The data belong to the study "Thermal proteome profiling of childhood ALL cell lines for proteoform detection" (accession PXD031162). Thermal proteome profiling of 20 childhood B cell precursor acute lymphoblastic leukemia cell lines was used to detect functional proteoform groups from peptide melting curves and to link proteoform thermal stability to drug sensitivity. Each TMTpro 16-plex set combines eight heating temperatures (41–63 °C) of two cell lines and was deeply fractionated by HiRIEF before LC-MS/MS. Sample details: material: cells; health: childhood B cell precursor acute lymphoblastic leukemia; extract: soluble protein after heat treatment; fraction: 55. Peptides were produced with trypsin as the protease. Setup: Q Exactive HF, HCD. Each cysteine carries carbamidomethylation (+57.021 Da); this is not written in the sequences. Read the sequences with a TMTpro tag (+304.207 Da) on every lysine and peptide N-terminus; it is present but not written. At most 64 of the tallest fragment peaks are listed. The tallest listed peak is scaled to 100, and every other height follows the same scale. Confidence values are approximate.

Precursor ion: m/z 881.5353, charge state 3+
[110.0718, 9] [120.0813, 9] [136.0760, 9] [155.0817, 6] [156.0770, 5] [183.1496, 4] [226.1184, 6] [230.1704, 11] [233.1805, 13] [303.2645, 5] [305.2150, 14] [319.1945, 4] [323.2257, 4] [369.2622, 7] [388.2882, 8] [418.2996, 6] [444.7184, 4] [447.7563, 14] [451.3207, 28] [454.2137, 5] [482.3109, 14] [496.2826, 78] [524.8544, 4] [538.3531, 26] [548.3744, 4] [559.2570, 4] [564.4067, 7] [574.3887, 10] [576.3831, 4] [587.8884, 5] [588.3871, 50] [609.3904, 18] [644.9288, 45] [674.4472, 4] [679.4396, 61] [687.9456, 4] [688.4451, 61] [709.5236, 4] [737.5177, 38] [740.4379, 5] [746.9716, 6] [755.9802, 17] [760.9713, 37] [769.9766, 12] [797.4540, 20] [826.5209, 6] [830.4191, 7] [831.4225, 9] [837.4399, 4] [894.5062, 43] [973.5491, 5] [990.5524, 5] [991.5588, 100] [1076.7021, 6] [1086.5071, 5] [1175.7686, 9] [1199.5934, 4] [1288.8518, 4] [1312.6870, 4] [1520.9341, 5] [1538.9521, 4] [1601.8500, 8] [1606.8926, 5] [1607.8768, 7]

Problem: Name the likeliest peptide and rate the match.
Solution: {"KPELVISYLPPGMASK": 0.99}

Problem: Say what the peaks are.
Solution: 991.5588 y7, 496.2826 y7^2, 679.4396 b7-H2O^2, 688.4451 b7^2, 588.3871 b5^2, 644.9288 b6^2, 894.5062 y6, 737.5177 b1, 760.9713 b8-H2O^2, 451.3207 y1, 538.3531 y2, 797.4540 y5, 609.3904 y3, 482.3109 b3^2, 305.2150 intact tag, 447.7563 y6^2, 769.9766 b8^2, 1175.7686 b5, 136.0760 imm Y, 369.2622 b1^2, 826.5209 b9^2, 155.0817 PG internal, 1076.7021 b4, 1520.9341 b8-H2O, 740.4379 y4, 454.2137 PPGMA internal, 973.5491 y7-H2O, 709.5236 a1, 1288.8518 b6, 1538.9521 b8

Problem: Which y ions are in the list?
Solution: y1, y2, y3, y4, y5, y6 and y7.